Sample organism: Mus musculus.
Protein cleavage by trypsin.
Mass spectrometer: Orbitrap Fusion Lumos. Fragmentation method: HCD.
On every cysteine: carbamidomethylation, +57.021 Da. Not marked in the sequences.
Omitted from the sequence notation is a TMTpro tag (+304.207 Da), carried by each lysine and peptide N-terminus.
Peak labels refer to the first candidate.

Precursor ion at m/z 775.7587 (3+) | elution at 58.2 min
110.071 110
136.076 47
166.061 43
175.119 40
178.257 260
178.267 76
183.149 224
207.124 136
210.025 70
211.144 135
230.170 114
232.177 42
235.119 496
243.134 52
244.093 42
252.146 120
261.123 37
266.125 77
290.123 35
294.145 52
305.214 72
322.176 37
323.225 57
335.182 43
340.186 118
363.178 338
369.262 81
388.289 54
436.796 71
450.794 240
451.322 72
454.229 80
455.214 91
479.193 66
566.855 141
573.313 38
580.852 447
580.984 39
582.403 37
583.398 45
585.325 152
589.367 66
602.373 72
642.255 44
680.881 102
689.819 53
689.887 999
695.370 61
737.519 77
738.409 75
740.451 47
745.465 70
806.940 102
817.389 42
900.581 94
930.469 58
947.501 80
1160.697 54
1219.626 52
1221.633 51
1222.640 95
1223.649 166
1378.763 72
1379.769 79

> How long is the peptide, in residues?
Number of residues: 13.

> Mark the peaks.
H immonium = 110.071 | Y immonium = 136.076 | whole tag = 305.214 | internal PIE-18 = 322.176 | internal PIE = 340.186 | internal PHQ = 363.178 | b1(2+) = 369.262 | b2(2+) = 450.794 | internal PIEN = 454.229 | internal PYW[+31.9898] = 479.193 | internal PHQPI = 573.313 | b4(2+) = 580.852 | y5 = 585.325 | internal YPYW[+31.9898] = 642.255 | b5-18(2+) = 680.881 | b5(2+) = 689.887 | y6-18 = 695.370 | b1 = 737.519 | b6(2+) = 738.409 | b7(2+) = 806.940 | b2 = 900.581 | y8-17 = 930.469 | y8 = 947.501 | b4 = 1160.697 | b5 = 1378.763 | b5 M+1 = 1379.769

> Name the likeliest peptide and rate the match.
KYPYW[+31.9898]PHQPIENL [90%]

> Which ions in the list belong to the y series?
y5 and y8.